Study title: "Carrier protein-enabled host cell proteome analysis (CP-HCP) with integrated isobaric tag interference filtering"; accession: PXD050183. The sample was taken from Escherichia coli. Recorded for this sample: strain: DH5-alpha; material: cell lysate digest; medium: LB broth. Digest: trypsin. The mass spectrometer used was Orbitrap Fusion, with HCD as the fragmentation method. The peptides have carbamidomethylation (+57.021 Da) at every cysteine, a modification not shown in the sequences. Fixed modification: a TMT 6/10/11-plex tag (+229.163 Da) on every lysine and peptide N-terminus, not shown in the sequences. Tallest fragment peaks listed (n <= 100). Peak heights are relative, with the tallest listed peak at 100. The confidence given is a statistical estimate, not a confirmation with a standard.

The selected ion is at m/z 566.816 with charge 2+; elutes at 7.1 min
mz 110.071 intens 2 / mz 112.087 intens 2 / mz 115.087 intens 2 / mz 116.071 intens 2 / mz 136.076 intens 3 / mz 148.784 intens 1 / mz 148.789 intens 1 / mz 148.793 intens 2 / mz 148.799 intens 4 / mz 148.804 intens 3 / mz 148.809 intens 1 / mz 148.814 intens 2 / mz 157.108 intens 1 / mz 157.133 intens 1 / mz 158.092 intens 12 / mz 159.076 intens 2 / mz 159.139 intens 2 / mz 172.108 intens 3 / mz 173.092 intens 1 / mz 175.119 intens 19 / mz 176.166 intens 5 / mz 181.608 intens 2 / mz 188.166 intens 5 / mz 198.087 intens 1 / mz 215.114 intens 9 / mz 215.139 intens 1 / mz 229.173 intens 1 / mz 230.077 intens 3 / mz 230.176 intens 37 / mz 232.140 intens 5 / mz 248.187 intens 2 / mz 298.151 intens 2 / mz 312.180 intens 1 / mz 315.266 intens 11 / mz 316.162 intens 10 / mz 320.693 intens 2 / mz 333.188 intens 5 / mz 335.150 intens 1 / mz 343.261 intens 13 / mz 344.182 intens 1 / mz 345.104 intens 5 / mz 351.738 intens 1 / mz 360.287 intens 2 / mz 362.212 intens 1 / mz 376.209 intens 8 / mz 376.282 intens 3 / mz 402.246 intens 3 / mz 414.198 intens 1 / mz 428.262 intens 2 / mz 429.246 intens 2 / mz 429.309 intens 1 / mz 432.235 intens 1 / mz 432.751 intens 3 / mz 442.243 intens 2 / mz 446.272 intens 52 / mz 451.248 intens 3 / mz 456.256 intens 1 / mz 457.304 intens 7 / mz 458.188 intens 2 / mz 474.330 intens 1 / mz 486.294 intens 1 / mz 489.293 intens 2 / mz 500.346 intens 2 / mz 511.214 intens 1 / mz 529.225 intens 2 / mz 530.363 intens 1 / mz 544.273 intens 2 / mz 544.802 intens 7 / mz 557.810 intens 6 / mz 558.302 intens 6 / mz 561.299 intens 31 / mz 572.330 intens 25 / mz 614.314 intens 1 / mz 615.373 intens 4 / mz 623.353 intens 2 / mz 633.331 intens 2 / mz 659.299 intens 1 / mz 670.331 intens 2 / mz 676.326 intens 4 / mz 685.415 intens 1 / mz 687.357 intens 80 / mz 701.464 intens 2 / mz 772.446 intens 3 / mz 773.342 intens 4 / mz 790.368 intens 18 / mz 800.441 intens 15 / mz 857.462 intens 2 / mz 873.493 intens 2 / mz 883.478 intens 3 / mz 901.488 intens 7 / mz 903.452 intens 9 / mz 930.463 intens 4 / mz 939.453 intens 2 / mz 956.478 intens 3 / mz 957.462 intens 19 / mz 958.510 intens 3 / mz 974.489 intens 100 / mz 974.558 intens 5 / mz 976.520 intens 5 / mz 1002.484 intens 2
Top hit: INDDITGR
Match confidence: 99%
Could also be: none
Molecular formula: C44[13C]4H82N13[15N]O17
Calculated mass: 1131.6087 Da
Explained intensity: 54%
Cleavages seen: 7 of 7
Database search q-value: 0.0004
Protein: Protein/nucleic acid deglycase HchA (hchA, Q8XB78)
Species: Escherichia coli
Observed mass: 1131.617 Da
Specificity: one end was not made by the enzyme
Peak annotations: 112.087 -> Imm-R-NH3; 157.108 -> y1-H2O; 158.092 -> y1-NH3; 159.076 -> int(TG); 175.119 -> y1; 215.114 -> y2-NH3; 215.139 -> int(IT); 230.077 -> int(ND); 232.140 -> y2; 316.162 -> y3-NH3; 333.188 -> y3; 343.261 -> b1; 345.104 -> int(NDD); 428.262 -> y4-H2O; 429.246 -> y4-NH3; 429.309 -> a2; 446.272 -> y4; 457.304 -> b2; 458.188 -> int(NDDI); 544.273 -> y5-NH3; 557.810 -> precursor-H2O 2+; 558.302 -> precursor-NH3 2+; 561.299 -> y5; 572.330 -> b3; 659.299 -> y6-NH3; 670.331 -> b4-NH3; 676.326 -> y6; 687.357 -> b4; 772.446 -> a5; 773.342 -> y7-NH3; 790.368 -> y7; 800.441 -> b5; 873.493 -> a6; 883.478 -> b6-H2O; 901.488 -> b6; 958.510 -> b7